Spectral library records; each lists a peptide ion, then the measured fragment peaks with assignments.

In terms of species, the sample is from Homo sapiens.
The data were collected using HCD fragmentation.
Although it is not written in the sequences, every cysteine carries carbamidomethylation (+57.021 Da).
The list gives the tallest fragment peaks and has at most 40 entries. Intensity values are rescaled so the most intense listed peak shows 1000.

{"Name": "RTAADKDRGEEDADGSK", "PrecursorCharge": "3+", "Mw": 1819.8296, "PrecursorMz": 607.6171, "masses": [129.102,130.087,147.113,186.124,216.135,225.043,234.145,239.095,291.166,315.167,457.745,477.232,515.258,532.236,543.334,558.279,574.776,587.938,590.259,592.941,595.602,597.768,598.270,601.614,601.946,653.795,672.804,757.335,758.365,765.839,794.351,828.864,832.872,833.385,837.872,847.371,881.396,898.386,963.423,1027.425], "heights": [675,109,352,249,45,54,111,154,796,51,138,247,479,167,42,46,417,111,56,66,52,55,151,533,1000,608,434,52,144,879,162,116,95,45,243,66,123,114,42,182], "assignment": ["y1-H2O","y1-NH3","y1","","y2-H2O","","y2","","y3","internal-ADK","b8^2","y5","b5","y10^2","","","","","","","","","","p-H2O^3","p-NH3^3","y12^2","b12^2","b14-NH3^2","b7","b14^2","b15^2","b16-H2O^2","y16^2","","b16^2","","","","",""]}
Conf.: 0.99

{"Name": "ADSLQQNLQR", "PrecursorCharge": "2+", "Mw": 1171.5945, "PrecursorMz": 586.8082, "masses": [110.072,129.103,136.077,147.114,173.130,175.120,185.166,187.073,201.125,202.083,213.161,242.151,256.095,274.106,286.153,303.179,341.184,369.179,384.712,405.911,416.264,430.248,451.255,530.310,543.332,557.334,580.364,580.696,641.341,658.370,744.359,768.405,769.402,786.427,788.421,899.514,901.513,916.462,986.533,1045.502], "heights": [110,319,85,145,233,288,89,193,146,175,119,103,249,305,95,258,241,154,148,53,148,326,118,408,182,291,120,111,154,832,301,94,348,1000,147,101,53,239,162,122], "assignment": ["","","","","internal-SL-CO","y1","","b2","internal-SL","","","internal-LQ","b3-H2O","b3","y2-NH3","y2","","b4-H2O","","","y3","","","y4","","","","","y5-NH3","y5","","","y6-NH3","y6","","y7","","","",""]}
Conf.: 0.99

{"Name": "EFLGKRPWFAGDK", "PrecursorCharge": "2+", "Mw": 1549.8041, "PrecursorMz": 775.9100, "masses": [120.082,129.103,130.087,136.076,147.113,167.020,175.120,249.125,262.140,277.120,319.163,334.141,390.199,419.229,537.270,635.306,637.858,638.358,680.366,702.378,702.861,711.862,727.354,731.421,766.907,767.406,820.403,956.539,976.504,986.559,1014.563,1104.611,1105.595,1128.602,1161.636,1162.623,1204.669,1232.664,1274.714,1404.721], "heights": [739,622,309,238,539,162,179,605,295,393,558,543,576,207,290,366,700,733,158,164,1000,467,707,393,304,631,425,168,278,150,173,260,178,178,228,157,148,274,297,302], "assignment": ["Imm-F","y1-H2O","y1-NH3","","y1","","","a2","y2","b2","y3","","","","y5","","y11^2","y11^2 13C","","","b12^2","","","b6","p-H2O^2","p-NH3^2","y7","","y8","a8","b8","y9","","","b9","","a10","b10","y11","b12"]}
Conf.: 0.85

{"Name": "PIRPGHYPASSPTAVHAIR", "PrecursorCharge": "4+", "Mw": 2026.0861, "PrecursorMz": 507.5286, "masses": [141.102,147.113,169.097,173.129,175.120,187.144,201.123,228.134,248.653,258.145,260.197,315.695,329.693,359.240,397.227,402.891,406.219,411.224,432.756,476.276,496.301,498.242,499.761,519.789,555.309,595.372,603.834,653.819,658.380,661.344,686.376,704.857,716.873,765.394,787.420,793.446,811.430,821.440,864.505,1038.571], "heights": [295,285,365,136,301,141,212,237,289,152,138,537,657,285,470,683,289,465,293,153,526,215,196,219,217,185,638,149,1000,146,204,297,137,195,298,275,151,527,486,269], "assignment": ["internal-PA-CO","","internal-PA","","y1","","","","y4^2","","","","b6^2","y3","","y12^3","","b7^2","y8^2","y9^2","y4","","","y10^2","y11^2","y5","y12^2","","b6","","","","b14^2","","","a7","","b7","y8","y10"]}
Conf.: 0.99

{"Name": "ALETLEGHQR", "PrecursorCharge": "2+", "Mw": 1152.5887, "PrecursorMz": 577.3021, "masses": [157.134,175.119,185.129,187.144,213.087,215.139,231.098,243.134,280.166,286.151,303.177,308.161,313.654,314.171,323.147,326.171,344.182,370.197,397.208,415.219,420.720,440.236,467.232,476.236,480.230,485.241,497.258,512.301,513.338,544.782,608.292,609.273,626.301,722.356,739.385,796.409,823.413,840.433,951.463,969.475], "heights": [1000,225,522,121,142,101,59,111,43,62,129,42,43,68,41,108,68,64,108,74,79,131,80,124,65,51,708,54,56,69,77,62,688,50,476,47,52,642,168,597], "assignment": ["a2","y1","b2","internal-TL-CO","internal-ET-H2O","internal-TL","internal-ET","internal-LE","","y2-NH3","y2","","y5^2","b3","internal-GHQ","internal-LET-H2O","internal-LET","y6^2","b4-H2O","b4","y7^2","y3","","y8-H2O^2","y4-NH3","y8^2","y4","","","","y5-H2O","y5-NH3","y5","y6-NH3","y6","","y7-NH3","y7","y8-H2O","y8"]}
Conf.: 0.99